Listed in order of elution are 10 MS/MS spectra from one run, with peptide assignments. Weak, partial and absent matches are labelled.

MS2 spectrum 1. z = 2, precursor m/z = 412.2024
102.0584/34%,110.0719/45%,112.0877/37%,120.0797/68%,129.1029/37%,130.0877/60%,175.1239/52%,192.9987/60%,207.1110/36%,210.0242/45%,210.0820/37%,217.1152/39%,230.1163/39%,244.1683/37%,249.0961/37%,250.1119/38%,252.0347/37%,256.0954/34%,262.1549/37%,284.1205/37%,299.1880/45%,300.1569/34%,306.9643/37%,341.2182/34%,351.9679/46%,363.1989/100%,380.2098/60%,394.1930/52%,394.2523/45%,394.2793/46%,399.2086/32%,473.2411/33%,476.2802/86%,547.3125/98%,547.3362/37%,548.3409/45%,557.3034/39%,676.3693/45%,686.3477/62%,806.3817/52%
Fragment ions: Imm-R-NH3 at 112.0877, y2 at 262.1549, y3 at 363.1989, y4 at 476.2802, y5 at 547.3125, y6 at 676.3693
Candidate peptides:
#1 M[Oxidation]EALTSR: 0.99

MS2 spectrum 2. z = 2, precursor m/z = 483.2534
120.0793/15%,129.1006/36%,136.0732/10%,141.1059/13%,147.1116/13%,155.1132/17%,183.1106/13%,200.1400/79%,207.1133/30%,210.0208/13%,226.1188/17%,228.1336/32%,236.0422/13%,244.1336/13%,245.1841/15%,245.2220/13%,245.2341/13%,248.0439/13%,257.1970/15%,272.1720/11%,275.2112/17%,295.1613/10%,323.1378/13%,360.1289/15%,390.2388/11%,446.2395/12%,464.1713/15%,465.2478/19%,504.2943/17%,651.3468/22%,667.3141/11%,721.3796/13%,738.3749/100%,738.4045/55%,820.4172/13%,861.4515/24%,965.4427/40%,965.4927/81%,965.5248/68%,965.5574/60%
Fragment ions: Imm-F at 120.0793, y1-H2O at 129.1006, y1 at 147.1116, a2 at 200.1400, b2 at 228.1336, y4-NH3^2+ at 244.1336, y2-H2O at 257.1970, y2 at 275.2112, y3 at 390.2388, y5 at 651.3468, y6 at 738.3749
Candidate peptides:
#1 NISFNDKK: 0.80

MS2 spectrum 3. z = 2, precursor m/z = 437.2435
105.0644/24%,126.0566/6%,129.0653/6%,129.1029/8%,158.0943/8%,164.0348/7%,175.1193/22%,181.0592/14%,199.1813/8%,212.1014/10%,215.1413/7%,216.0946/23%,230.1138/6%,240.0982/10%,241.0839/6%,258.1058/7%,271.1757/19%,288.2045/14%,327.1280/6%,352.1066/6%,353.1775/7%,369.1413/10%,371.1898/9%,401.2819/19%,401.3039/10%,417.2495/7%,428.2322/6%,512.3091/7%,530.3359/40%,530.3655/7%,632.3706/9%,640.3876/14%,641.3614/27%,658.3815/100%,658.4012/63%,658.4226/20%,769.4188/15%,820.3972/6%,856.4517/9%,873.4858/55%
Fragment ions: y1-NH3 at 158.0943, y1 at 175.1193, b2 at 216.0946, int(QE-CO) at 230.1138, int(QE-H2O) at 240.0982, int(QE) at 258.1058, y2-NH3 at 271.1757, y2 at 288.2045, b3-NH3 at 327.1280, int(QEI-H2O) at 353.1775, int(QEI) at 371.1898, y3 at 401.2819, p-H2O^2+ at 428.2322, y4-H2O at 512.3091, y4 at 530.3359, y5-H2O at 640.3876, y5-NH3 at 641.3614, y5 at 658.3815, y6-NH3 at 769.4188
Candidate peptides:
#1 SQQEILR: 0.99

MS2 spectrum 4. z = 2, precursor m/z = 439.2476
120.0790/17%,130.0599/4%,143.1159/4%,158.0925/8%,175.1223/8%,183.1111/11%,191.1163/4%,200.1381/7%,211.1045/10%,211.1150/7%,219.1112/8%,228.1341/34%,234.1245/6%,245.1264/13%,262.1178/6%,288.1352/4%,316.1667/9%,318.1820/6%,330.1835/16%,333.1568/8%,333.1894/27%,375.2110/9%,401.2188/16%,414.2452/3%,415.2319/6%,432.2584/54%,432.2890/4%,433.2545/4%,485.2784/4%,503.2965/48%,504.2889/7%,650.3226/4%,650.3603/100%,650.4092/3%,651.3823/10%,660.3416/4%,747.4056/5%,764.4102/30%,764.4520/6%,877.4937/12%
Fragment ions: Imm-F at 120.0790, y1-NH3 at 158.0925, y1 at 175.1223, a2 at 200.1381, b2-NH3 at 211.1045, b2 at 228.1341, int(NF-CO) at 234.1245, y2-NH3 at 245.1264, int(NF) at 262.1178, y3-NH3 at 316.1667, int(FAV) at 318.1820, int(NFA) at 333.1568, y3 at 333.1894, y4-H2O at 414.2452, y4-NH3 at 415.2319, y4 at 432.2584, y5-H2O at 485.2784, y5 at 503.2965, y6 at 650.3603, y7 at 764.4102, p at 877.4937
Candidate peptides:
#1 LNFAVASR: 0.99

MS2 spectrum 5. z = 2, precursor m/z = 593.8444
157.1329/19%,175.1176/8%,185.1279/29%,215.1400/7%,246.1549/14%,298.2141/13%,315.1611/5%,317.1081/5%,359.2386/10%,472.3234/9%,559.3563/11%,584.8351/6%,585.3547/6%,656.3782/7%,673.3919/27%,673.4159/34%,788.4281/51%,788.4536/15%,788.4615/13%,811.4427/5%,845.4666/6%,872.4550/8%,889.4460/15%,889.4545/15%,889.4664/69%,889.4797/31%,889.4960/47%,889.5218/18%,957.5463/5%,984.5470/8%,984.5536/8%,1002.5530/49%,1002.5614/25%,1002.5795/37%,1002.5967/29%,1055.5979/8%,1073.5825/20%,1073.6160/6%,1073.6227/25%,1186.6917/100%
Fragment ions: a2 at 157.1329, y1 at 175.1176, b2 at 185.1279, y2 at 246.1549, b3 at 298.2141, int(DNS) at 317.1081, y3 at 359.2386, y4 at 472.3234, y5 at 559.3563, p-H2O^2+ at 584.8351, y6-NH3 at 656.3782, y6 at 673.3919, y7 at 788.4281, y8-NH3 at 872.4550, y8 at 889.4797, y9-H2O at 984.5470, y9 at 1002.5614, y10-H2O at 1055.5979, y10 at 1073.5825
Candidate peptides:
#1 IALTDNSLIAR: 0.99

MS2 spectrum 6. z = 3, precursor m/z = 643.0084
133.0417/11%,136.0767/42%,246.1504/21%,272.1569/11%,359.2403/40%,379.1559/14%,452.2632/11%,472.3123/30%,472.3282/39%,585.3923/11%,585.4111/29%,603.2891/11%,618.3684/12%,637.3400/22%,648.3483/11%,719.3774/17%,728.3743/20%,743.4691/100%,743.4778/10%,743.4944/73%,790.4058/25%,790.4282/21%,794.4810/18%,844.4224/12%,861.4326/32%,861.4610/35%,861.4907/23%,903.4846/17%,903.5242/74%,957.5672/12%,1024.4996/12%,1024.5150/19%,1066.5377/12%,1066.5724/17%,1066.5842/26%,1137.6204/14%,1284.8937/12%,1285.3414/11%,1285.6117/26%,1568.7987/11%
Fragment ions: Imm-Y at 136.0767, y3 at 359.2403, y8^2+ at 452.2632, y4 at 472.3282, y5 at 585.4111, p-NH3^3+ at 637.3400, b6 at 648.3483, b7 at 719.3774, y7 at 743.4778, b8 at 790.4058, b9-NH3 at 844.4224, b9 at 861.4326, y8 at 903.5242, b10 at 1024.5150, y9 at 1066.5724, y10 at 1137.6204, b12 at 1285.6117, b15 at 1568.7987
Candidate peptides:
#1 VGLTNYAAAYC[Carbamidomethyl]TGLLLAR: 0.99

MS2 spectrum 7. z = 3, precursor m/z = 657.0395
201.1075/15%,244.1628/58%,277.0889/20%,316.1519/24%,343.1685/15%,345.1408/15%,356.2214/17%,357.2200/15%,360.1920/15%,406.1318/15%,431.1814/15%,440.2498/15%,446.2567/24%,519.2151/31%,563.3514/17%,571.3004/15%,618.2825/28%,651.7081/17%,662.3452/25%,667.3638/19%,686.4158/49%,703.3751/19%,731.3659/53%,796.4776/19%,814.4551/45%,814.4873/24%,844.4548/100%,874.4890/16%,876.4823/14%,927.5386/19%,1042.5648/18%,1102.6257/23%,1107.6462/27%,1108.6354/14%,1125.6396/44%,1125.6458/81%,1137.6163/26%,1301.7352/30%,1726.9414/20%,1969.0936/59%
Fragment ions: y2 at 244.1628, int(QTD) at 345.1408, b3 at 360.1920, int(PTLQ) at 440.2498, int(M[Oxidation]EEL) at 519.2151, b5 at 618.2825, b6-CH4SO at 667.3638, y6 at 686.4158, b6 at 731.3659, y7 at 814.4551, b7 at 844.4548, y8 at 927.5386, b9 at 1042.5648, y10-H2O at 1107.6462, y10-NH3 at 1108.6354, y10 at 1125.6458, b10-H2O at 1137.6163, p at 1969.0936
Candidate peptides:
#1 LVM[Oxidation]EELLPTLQTDLLPK: 0.99

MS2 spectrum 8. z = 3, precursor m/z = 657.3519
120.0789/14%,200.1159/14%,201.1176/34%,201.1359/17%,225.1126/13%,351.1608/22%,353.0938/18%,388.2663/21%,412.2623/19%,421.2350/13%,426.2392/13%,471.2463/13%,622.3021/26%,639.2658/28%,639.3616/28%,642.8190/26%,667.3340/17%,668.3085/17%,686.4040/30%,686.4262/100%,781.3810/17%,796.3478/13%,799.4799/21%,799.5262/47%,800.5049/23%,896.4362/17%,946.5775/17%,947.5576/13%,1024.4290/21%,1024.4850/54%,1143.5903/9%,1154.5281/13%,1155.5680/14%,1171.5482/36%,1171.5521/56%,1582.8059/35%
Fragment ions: Imm-F at 120.0789, y3 at 388.2663, int(LAQV) at 412.2623, b11^2+ at 642.8190, b6 at 668.3085, y6 at 686.4262, b7 at 781.3810, y7 at 799.5262, y8 at 946.5775, b9 at 1024.4850, b10-NH3 at 1154.5281, b10 at 1171.5482, b14 at 1582.8059
Candidate peptides:
#1 DLSSHQLNEFLAQVLQK: 0.90

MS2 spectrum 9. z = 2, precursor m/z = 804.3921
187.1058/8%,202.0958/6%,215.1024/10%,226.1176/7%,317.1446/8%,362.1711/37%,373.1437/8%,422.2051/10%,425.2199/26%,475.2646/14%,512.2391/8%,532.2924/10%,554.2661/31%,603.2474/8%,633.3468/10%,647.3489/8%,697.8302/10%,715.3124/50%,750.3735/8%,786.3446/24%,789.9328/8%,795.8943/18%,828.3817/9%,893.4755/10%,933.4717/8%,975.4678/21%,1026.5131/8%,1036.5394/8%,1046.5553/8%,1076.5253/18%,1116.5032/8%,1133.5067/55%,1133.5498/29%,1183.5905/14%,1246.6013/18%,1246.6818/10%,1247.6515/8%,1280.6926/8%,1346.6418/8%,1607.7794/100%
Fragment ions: no ion series assigned
Candidate peptides: none found

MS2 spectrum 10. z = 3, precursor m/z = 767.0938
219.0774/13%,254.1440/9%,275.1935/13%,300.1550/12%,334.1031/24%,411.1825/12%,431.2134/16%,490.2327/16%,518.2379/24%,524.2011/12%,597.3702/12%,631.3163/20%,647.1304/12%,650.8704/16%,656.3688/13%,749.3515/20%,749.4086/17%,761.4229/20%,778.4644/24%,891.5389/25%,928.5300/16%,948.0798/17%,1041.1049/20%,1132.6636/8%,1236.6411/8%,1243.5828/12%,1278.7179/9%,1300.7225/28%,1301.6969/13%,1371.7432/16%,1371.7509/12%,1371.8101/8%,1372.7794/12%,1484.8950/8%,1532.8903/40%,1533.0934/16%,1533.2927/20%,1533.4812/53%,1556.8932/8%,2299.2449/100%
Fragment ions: b2 at 219.0774, int(DAI) at 300.1550, b3 at 334.1031, a5 at 490.2327, b5 at 518.2379, b6 at 631.3163, y12^2+ at 650.8704, p-NH3^3+ at 761.4229, y15^2+ at 778.4644, y17^2+ at 891.5389, b9 at 928.5300, y18^2+ at 948.0798, y20^2+ at 1041.1049, y12 at 1300.7225, y13 at 1371.7509
Candidate peptides:
#1 M[Oxidation]ADAIILAIAGGQELLAQTQKK: 0.90

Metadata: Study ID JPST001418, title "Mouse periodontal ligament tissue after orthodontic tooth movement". Organism: Mus musculus. Recorded for this sample: strain: C57BL/6J; material: periodontal ligament, distal side (tension); treatment: orthodontic tooth movement (Ni-Ti coil spring, 25 gf); time: 14 days. Digestion: trypsin. Instrument for these spectra: TripleTOF 5600.